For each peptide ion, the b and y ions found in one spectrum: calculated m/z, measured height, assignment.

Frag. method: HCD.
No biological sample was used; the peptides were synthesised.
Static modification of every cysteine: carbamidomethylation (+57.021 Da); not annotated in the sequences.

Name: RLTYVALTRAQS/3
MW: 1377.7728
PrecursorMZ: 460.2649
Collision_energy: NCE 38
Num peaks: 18
106.05 13 y1
186.12 1 b3++
234.11 2 y2
270.19 4 b2
305.15 2 y3
371.24 31 b3
461.25 10 y4
534.30 100 b4
537.82 5 b9++
562.29 62 y5
573.34 2 b10++
633.37 44 b5
637.37 2 b11++
675.38 44 y6
704.41 27 b6
746.42 46 y7
817.49 2 b7
845.48 3 y8

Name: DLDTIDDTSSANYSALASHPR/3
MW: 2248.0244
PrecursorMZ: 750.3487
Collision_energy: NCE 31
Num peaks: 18
175.12 13 y1
229.12 77 b2
272.17 41 y2
344.15 44 b3
409.23 15 y3
445.19 47 b4
496.26 36 y4
567.30 39 y5
637.32 15 y12++
680.38 44 y6
680.83 19 y13++
751.42 17 y7
838.45 100 y8
846.38 49 y16++
1001.52 46 y9
1115.56 49 y10
1186.60 21 y11
1273.63 55 y12

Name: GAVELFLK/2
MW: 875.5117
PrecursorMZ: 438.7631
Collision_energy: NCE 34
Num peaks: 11
129.07 40 b2
147.11 42 y1
228.13 13 b3
260.20 65 y2
357.18 3 b4
374.73 3 y6++
407.27 49 y3
470.26 1 b5
520.35 64 y4
649.39 100 y5
748.46 44 y6

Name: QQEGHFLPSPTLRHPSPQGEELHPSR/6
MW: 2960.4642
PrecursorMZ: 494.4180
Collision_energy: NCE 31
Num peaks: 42
175.12 8 y1
180.11 4 y3++
248.63 11 y4++
257.12 2 b2
262.15 4 y2
290.63 3 b5++
305.18 10 y5++
359.20 93 y3
364.16 7 b6++
369.70 2 y6++
383.86 100 y10+++
386.17 1 b3
412.87 2 y11+++
420.70 4 b7++
434.22 3 y7++
445.22 18 y12+++
462.73 32 y8++
496.26 23 y4
512.75 1 b9++
526.76 12 y9++
543.61 2 b14+++
575.29 70 y10++
580.25 5 b5
580.64 3 y15+++
604.98 1 b16+++
609.35 8 y5
614.32 6 y16+++
618.80 4 y11++
646.67 15 y17+++
667.33 3 y12++
675.68 3 y18+++
708.03 2 y19+++
727.32 3 b6
738.39 9 y6
813.91 2 y14++
814.92 2 b14++
840.40 2 b7
867.43 3 y7
924.45 16 y8
969.50 1 y17++
1052.51 3 y9
1149.56 2 y10

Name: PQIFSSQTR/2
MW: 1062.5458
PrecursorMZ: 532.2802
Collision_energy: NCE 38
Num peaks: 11
175.12 16 y1
226.12 100 b2
276.17 3 y2
339.20 12 b3
363.18 1 y6++
404.23 2 y3
491.26 12 y4
578.29 35 y5
725.36 81 y6
838.44 83 y7
966.50 24 y8

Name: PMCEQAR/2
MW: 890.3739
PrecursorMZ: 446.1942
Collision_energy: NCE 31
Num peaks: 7
175.12 15 y1
229.10 13 b2
374.21 8 y3
389.13 4 b3
503.26 16 y4
663.29 100 y5
794.33 91 y6

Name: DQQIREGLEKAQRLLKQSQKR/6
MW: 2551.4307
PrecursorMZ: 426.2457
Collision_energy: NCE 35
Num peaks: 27
152.11 2 y2++
175.12 92 y1
216.14 2 y3++
244.09 25 b2
259.66 14 y4++
303.21 36 y2
323.69 13 y5++
372.15 3 b3
386.25 3 y9+++
387.73 18 y6++
428.93 22 y10+++
431.27 18 y3
444.27 10 y7++
452.61 100 y11+++
495.31 65 y12+++
500.82 4 y8++
518.30 68 y4
538.33 35 y13+++
576.02 4 y14+++
578.87 4 y9++
595.03 7 y15+++
642.90 10 y10++
646.36 22 y5
678.42 32 y11++
742.46 7 y12++
774.46 5 y6
806.98 4 y13++

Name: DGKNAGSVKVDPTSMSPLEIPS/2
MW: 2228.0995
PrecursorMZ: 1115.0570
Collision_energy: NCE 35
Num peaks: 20
203.10 100 y2
301.15 3 b3
316.19 16 y3
415.19 12 b4
486.23 14 b5
543.25 7 b6
630.28 6 b7
729.35 17 b8
742.40 5 y7
744.36 8 b15++
787.88 31 b16++
836.40 33 b17++
857.45 12 b9
892.95 18 b18++
956.52 29 b10
957.47 44 b19++
1014.01 19 b20++
1071.54 53 b11
1487.72 5 b15
1574.75 10 b16

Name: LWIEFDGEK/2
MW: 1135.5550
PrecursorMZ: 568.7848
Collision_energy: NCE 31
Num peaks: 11
147.11 7 y1
276.16 2 y2
300.17 47 b2
333.18 21 y3
413.25 2 b3
448.20 12 y4
512.24 1 y8++
595.27 29 y5
724.31 36 y6
837.40 100 y7
1023.48 15 y8

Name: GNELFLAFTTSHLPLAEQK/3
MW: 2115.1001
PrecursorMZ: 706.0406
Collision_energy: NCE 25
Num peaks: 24
147.11 1 y1
172.07 13 b2
275.17 2 y2
301.11 20 b3
404.21 1 y3
414.20 8 b4
468.27 1 y8++
475.25 1 y4
561.27 4 b5
562.31 3 y10++
612.83 5 y11++
674.35 2 b6
685.39 8 y6
686.37 19 y12++
721.89 36 y13++
778.43 50 y14++
798.47 3 y7
851.96 100 y15++
908.50 42 y16++
973.03 24 y17++
1022.56 1 y9
1123.61 1 y10
1224.66 2 y11
1371.73 1 y12

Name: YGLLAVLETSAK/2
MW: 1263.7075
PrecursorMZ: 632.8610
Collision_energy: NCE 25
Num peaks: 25
147.11 2 y1
218.15 2 y2
221.09 24 b2
305.18 5 y3
334.18 71 b3
374.22 1 y7++
406.23 9 y4
409.73 1 y8++
447.26 16 b4
466.28 2 y9++
518.30 18 b5
522.82 4 y10++
535.27 17 y5
551.33 1 y11++
617.37 11 b6
648.36 45 y6
730.45 3 b7
747.42 59 y7
818.46 100 y8
859.49 1 b8
931.55 46 y9
960.54 1 b9
1044.63 6 y10
1047.57 1 b10
1101.65 9 y11

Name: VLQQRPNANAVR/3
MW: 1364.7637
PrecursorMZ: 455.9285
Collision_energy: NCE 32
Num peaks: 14
175.12 11 y1
213.16 7 b2
274.19 1 y2
341.22 1 b3
345.22 2 y3
371.20 2 y7++
449.25 5 y8++
459.27 3 y4
513.28 27 y9++
530.30 2 y5
577.31 100 y10++
633.85 45 y11++
644.35 1 y6
741.40 12 y7

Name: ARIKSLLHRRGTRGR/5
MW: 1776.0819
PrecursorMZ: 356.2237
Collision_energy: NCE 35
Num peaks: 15
175.12 66 y1
186.12 5 b5+++
228.15 100 b2
232.14 13 y2
273.66 12 y5++
278.68 13 b5++
332.53 5 y8+++
341.23 15 b3
370.22 6 y9+++
388.24 13 y3
407.92 9 y10+++
436.93 40 y11+++
469.32 25 b4
479.63 9 y12+++
546.31 16 y5

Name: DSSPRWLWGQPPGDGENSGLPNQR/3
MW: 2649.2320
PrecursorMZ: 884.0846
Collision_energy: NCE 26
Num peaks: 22
175.12 3 y1
514.27 12 y4
514.75 2 b8++
543.25 2 b5
543.26 2 b9++
607.29 4 b10++
627.36 1 y5
655.82 2 b11++
670.81 3 y13++
684.38 3 y6
719.34 100 y14++
729.33 1 b6
771.41 3 y7
842.42 7 b7
885.45 4 y8
1028.49 4 b8
1068.99 2 b20++
1071.52 3 y10
1085.52 3 b9
1213.57 30 b10
1340.62 3 y13
1437.67 3 y14